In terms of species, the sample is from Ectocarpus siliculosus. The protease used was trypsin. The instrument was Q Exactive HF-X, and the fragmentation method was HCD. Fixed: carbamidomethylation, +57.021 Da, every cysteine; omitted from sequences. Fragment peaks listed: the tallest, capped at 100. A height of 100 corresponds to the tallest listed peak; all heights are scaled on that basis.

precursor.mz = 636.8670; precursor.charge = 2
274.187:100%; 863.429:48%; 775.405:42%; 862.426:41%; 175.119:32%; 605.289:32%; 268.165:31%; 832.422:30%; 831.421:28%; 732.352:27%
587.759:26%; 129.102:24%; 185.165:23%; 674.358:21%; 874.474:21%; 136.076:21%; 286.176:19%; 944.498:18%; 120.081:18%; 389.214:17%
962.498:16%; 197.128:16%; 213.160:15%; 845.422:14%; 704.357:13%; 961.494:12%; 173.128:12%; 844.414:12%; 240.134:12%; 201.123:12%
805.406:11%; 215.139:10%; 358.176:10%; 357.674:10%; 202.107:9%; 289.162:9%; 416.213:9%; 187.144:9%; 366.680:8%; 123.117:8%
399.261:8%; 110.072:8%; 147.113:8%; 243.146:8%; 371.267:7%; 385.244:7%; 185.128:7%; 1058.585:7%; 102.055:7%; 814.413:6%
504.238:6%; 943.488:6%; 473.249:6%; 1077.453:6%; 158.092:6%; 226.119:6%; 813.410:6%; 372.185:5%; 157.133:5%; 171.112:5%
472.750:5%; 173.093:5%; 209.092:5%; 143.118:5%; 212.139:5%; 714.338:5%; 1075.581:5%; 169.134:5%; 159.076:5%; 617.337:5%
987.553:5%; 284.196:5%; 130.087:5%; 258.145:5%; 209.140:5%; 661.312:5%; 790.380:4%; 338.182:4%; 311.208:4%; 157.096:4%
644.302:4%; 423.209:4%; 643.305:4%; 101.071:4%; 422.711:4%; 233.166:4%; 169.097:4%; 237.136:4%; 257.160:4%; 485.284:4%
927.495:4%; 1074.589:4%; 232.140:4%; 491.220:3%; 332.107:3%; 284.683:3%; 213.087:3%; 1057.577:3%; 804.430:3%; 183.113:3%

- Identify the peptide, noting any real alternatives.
  - LTALVTGGASGLGR | almost certain, 99%

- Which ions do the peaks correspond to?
  158.092,y1-NH3
175.119,y1
187.144,a2
197.128,b2-H2O
215.139,b2
232.140,y2
240.134,int. VTG-H2O
258.145,int. VTG
268.165,b3-H2O
284.196,int. ALV
286.176,b3
371.267,a4
385.244,int. TALV
399.261,b4
617.337,y7
674.358,y8
775.405,y9
874.474,y10
987.553,y11
1058.585,y12
Likely interfering peptide: NKETSTAVLVGTVTDDVR, charge 3, m/z 635.67; its peaks: b2 243.146, y2 274.187, b3 372.185, y3 389.214, y4 504.238, y5 605.289, b6 661.312, y6 704.357, b7 732.352, y7 805.406, b8 831.421, y8 862.426, b9 944.498, y9 961.494